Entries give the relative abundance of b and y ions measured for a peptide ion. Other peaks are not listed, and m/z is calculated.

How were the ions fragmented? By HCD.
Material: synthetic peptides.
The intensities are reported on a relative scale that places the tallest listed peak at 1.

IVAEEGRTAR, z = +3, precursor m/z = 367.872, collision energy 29
```
1. mz 175.119, int 0.07, ann y1
2. mz 213.160, int 0.04, ann b2
3. mz 246.156, int 0.01, ann y2
4. mz 280.667, int 0.11, ann y5 2+
5. mz 345.188, int 0.12, ann y6 2+
6. mz 347.204, int 0.03, ann y3
7. mz 409.709, int 0.05, ann y7 2+
8. mz 445.228, int 1.00, ann y8 2+
9. mz 494.762, int 0.55, ann y9 2+
```

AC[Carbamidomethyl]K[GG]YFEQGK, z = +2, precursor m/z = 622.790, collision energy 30
```
1. mz 147.113, int 0.43, ann y1
2. mz 204.134, int 0.37, ann y2
3. mz 232.075, int 0.35, ann b2
4. mz 332.193, int 0.24, ann y3
5. mz 461.235, int 0.25, ann y4
6. mz 474.213, int 0.32, ann b3
7. mz 507.256, int 0.22, ann y7 2+
8. mz 587.271, int 0.34, ann y8 2+
9. mz 608.304, int 0.51, ann y5
10. mz 637.276, int 0.10, ann b4
11. mz 771.367, int 1.00, ann y6
12. mz 913.387, int 0.08, ann b6
13. mz 1013.505, int 0.66, ann y7
14. mz 1041.446, int 0.05, ann b7
```

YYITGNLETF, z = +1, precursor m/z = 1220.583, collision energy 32
```
1. mz 166.086, int 0.08, ann y1
2. mz 267.134, int 0.13, ann y2
3. mz 327.134, int 1.00, ann b2
4. mz 396.177, int 0.04, ann y3
5. mz 440.218, int 0.24, ann b3
6. mz 541.266, int 0.16, ann b4
7. mz 598.287, int 0.17, ann b5
8. mz 712.330, int 0.30, ann b6
9. mz 781.373, int 0.04, ann y7
10. mz 825.414, int 0.30, ann b7
11. mz 954.457, int 0.04, ann b8
```

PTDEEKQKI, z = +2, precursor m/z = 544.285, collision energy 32
```
1. mz 132.102, int 0.12, ann y1
2. mz 199.108, int 0.48, ann b2
3. mz 260.197, int 0.53, ann y2
4. mz 314.135, int 0.25, ann b3
5. mz 388.255, int 0.12, ann y3
6. mz 443.177, int 0.26, ann b4
7. mz 478.738, int 1.00, ann b8 2+
8. mz 495.759, int 0.32, ann y8 2+
9. mz 516.350, int 0.11, ann y4
10. mz 572.220, int 0.22, ann b5
11. mz 645.393, int 0.20, ann y5
12. mz 700.315, int 0.28, ann b6
13. mz 774.436, int 0.25, ann y6
14. mz 828.373, int 0.41, ann b7
15. mz 889.463, int 0.91, ann y7
16. mz 990.510, int 1.00, ann y8
```

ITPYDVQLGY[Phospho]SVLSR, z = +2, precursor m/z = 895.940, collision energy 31
```
1. mz 175.119, int 0.05, ann y1
2. mz 215.139, int 0.07, ann b2
3. mz 262.151, int 0.12, ann y2
4. mz 375.235, int 0.08, ann y3
5. mz 474.303, int 0.02, ann y4
6. mz 561.336, int 0.08, ann y5
7. mz 689.350, int 0.04, ann b6
8. mz 740.348, int 0.03, ann y12 2+
9. mz 788.874, int 1.00, ann y13 2+
10. mz 804.365, int 0.09, ann y6
11. mz 817.409, int 0.04, ann b7
12. mz 839.398, int 0.13, ann y14 2+
13. mz 861.387, int 0.80, ann y7
14. mz 974.471, int 0.58, ann y8
15. mz 1102.529, int 0.11, ann y9
16. mz 1201.598, int 0.25, ann y10
17. mz 1316.625, int 0.31, ann y11
18. mz 1479.688, int 0.09, ann y12
19. mz 1576.741, int 0.13, ann y13
```

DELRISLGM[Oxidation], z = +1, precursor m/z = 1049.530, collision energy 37
```
1. mz 166.053, int 0.06, ann y1
2. mz 223.075, int 0.09, ann y2
3. mz 245.077, int 1.00, ann b2
4. mz 358.161, int 0.36, ann b3
5. mz 514.262, int 0.71, ann b4
6. mz 627.346, int 0.11, ann b5
7. mz 714.378, int 0.13, ann b6
8. mz 805.460, int 0.06, ann y7
9. mz 827.462, int 0.07, ann b7
10. mz 884.484, int 0.15, ann b8
```

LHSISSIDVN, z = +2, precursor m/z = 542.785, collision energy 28
```
1. mz 133.061, int 0.23, ann y1
2. mz 232.129, int 0.06, ann y2
3. mz 251.150, int 0.06, ann b2
4. mz 338.182, int 0.04, ann b3
5. mz 347.156, int 0.02, ann y3
6. mz 369.711, int 0.05, ann b7 2+
7. mz 427.224, int 0.31, ann b8 2+
8. mz 451.266, int 0.06, ann b4
9. mz 476.759, int 0.04, ann b9 2+
10. mz 538.298, int 0.08, ann b5
11. mz 625.330, int 0.16, ann b6
12. mz 738.414, int 0.13, ann b7
13. mz 853.441, int 1.00, ann b8
14. mz 952.510, int 0.15, ann b9
```

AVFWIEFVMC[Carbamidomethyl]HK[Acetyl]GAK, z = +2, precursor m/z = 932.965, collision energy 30
```
1. mz 147.113, int 0.07, ann y1
2. mz 171.113, int 0.09, ann b2
3. mz 275.171, int 0.08, ann y3
4. mz 318.181, int 0.40, ann b3
5. mz 445.277, int 0.12, ann y4
6. mz 504.261, int 0.48, ann b4
7. mz 582.336, int 0.08, ann y5
8. mz 617.345, int 0.11, ann b5
9. mz 681.339, int 0.11, ann y11 2+
10. mz 742.366, int 0.29, ann y6
11. mz 746.387, int 0.10, ann b6
12. mz 774.379, int 0.28, ann y12 2+
13. mz 847.913, int 0.49, ann y13 2+
14. mz 873.407, int 0.68, ann y7
15. mz 972.475, int 0.42, ann y8
16. mz 1119.544, int 0.54, ann y9
17. mz 1248.586, int 1.00, ann y10
18. mz 1361.670, int 0.55, ann y11
19. mz 1547.750, int 0.11, ann y12
```

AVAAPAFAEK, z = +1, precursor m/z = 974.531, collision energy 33
```
1. mz 147.113, int 0.03, ann y1
2. mz 171.113, int 0.08, ann b2
3. mz 242.150, int 0.33, ann b3
4. mz 276.155, int 0.06, ann y2
5. mz 313.187, int 0.14, ann b4
6. mz 347.193, int 0.14, ann y3
7. mz 410.240, int 0.05, ann b5
8. mz 481.277, int 0.07, ann b6
9. mz 494.261, int 0.29, ann y4
10. mz 565.298, int 0.04, ann y5
11. mz 628.345, int 0.11, ann b7
12. mz 662.351, int 1.00, ann y6
13. mz 699.382, int 0.04, ann b8
14. mz 733.388, int 0.18, ann y7
15. mz 804.425, int 0.13, ann y8
16. mz 828.425, int 0.02, ann b9
17. mz 903.493, int 0.01, ann y9
```

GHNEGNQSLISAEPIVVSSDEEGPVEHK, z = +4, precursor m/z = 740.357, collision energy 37
```
1. mz 147.113, int 0.14, ann y1
2. mz 195.088, int 0.38, ann b2
3. mz 284.172, int 0.51, ann y2
4. mz 305.122, int 0.10, ann b6 2+
5. mz 309.131, int 0.17, ann b3
6. mz 369.152, int 0.12, ann b7 2+
7. mz 412.668, int 0.22, ann b8 2+
8. mz 413.214, int 0.26, ann y3
9. mz 438.173, int 0.33, ann b4
10. mz 469.210, int 0.05, ann b9 2+
11. mz 495.195, int 0.21, ann b5
12. mz 512.283, int 0.04, ann y4
13. mz 541.274, int 0.04, ann y15 3+
14. mz 607.270, int 0.13, ann y11 2+
15. mz 609.238, int 0.35, ann b6
16. mz 609.336, int 0.33, ann y5
17. mz 656.804, int 0.07, ann y12 2+
18. mz 666.357, int 0.76, ann y6
19. mz 706.339, int 0.13, ann y13 2+
20. mz 737.296, int 0.31, ann b7
21. mz 741.378, int 0.09, ann y21 3+
22. mz 762.881, int 0.03, ann y14 2+
23. mz 795.400, int 0.23, ann y7
24. mz 811.407, int 0.31, ann y15 2+
25. mz 824.328, int 0.45, ann b8
26. mz 924.442, int 0.28, ann y8
27. mz 937.412, int 0.37, ann b9
28. mz 1039.469, int 0.21, ann y9
29. mz 1050.496, int 0.07, ann b10
30. mz 1126.501, int 0.34, ann y10
31. mz 1213.533, int 1.00, ann y11
32. mz 1312.602, int 0.74, ann y12
33. mz 1411.670, int 0.38, ann y13
34. mz 1524.754, int 0.05, ann y14
35. mz 1621.807, int 0.16, ann y15
```